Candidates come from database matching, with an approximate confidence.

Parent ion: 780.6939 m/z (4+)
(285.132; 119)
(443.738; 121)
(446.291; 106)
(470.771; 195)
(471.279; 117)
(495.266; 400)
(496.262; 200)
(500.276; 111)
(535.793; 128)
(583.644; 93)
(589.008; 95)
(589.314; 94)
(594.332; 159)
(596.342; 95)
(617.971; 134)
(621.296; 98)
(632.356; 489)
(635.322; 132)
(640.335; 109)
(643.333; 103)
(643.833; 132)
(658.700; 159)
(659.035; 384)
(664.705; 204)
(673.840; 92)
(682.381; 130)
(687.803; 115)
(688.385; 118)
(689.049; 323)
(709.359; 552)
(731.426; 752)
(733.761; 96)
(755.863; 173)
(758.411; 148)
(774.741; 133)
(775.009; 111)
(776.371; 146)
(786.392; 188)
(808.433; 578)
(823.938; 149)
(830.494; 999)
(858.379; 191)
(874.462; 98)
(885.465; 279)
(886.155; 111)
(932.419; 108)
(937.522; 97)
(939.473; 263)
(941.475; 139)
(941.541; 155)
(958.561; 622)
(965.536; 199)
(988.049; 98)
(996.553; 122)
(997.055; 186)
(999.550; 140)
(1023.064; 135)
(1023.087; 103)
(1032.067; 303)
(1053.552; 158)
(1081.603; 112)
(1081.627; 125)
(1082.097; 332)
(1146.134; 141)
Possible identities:
1) LLTPSIHLISGHAHVVSQTAVQVVADVLSK	90%
Precursor error: -1.2 ppm | Protein match: Serine/threonine-protein kinase mTOR (MTOR, P42345) | Position in protein: 629-658 | Taxon: Homo sapiens | Neutral mass: 3118.746 Da | Stretches of unproven order: L1-S10, G11-T19, A25-D26, V27-K30
Peaks accounted for: y4 = 446.291 | y9-H2O++ = 470.771 | y6 = 632.356 | b19+++ = 664.705 | y20+++ = 682.381 | b20+++ = 688.385 | y7 = 731.426 | y8 = 830.494 | b18-NH3++ = 937.522 | y9-NH3 = 941.541 | y9 = 958.561 | b19-NH3++ = 988.049 | b19++ = 996.553 | b19++ M+1 = 997.055 | y20++ = 1023.064 | b20++ = 1032.067 | b21++ = 1081.603
Likely interfering peptide: FHSVPAFVLATDLMVDVPGHGK, charge 3, m/z 779.74; its peaks: b2 = 285.132 | y5 = 495.266 | y6 = 594.332 | y7 = 709.359 | b7 = 786.392 | y8 = 808.433 | b8 = 885.465 | y9 = 939.473

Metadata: Organism: Homo sapiens. Conditions of this sample: material: esophagogastric junction tissue. The peptides result from digestion with trypsin. Instrument = autoflex.